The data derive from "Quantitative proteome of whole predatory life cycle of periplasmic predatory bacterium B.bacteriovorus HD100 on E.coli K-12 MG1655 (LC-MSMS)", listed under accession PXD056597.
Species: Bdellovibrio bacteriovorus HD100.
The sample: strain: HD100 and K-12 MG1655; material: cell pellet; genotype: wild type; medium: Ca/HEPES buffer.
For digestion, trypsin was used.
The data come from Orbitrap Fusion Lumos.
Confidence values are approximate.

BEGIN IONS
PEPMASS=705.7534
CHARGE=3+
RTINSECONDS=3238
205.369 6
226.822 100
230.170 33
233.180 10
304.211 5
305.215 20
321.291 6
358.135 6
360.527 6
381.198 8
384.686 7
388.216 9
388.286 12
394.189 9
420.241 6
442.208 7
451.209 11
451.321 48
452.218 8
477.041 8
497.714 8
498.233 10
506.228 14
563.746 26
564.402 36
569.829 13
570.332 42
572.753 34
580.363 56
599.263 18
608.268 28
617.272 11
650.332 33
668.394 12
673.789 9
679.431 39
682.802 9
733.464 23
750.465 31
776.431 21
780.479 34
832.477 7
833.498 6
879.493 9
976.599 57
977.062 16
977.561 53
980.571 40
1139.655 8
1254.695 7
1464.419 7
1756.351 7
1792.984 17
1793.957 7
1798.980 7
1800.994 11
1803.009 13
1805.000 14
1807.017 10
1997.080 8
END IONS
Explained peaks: [(451.321, "y1"), (564.402, "y2"), (679.431, "y3"), (780.479, "y4"), (976.599, "y6"), (733.464, "y8++"), (650.332, "b3"), (1139.655, "b5"), (570.332, "b5++"), (668.394, "b7++"), (776.431, "b9++"), (305.215, "tag ion")]
Likeliest peptide: (+304.21)-TEDGK(+304.21)PVTDLK(+304.21), almost certain, 99%
Mods: a TMTpro tag on the N-terminus, a TMTpro tag on K5 and a TMTpro tag on K11 | Error: -1.0 ppm | Intensity explained: 33% | Cleavages seen: 6 of 10 | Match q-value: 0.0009 | From protein: Peptide chain release factor 3 (prfC, Q6ML87) | Protein positions: 482-492 | Species: Bdellovibrio bacteriovorus | Neutral mass: 2114.238 Da | Residues the ladder does not order: T1-D3, G4-K5, P6-V7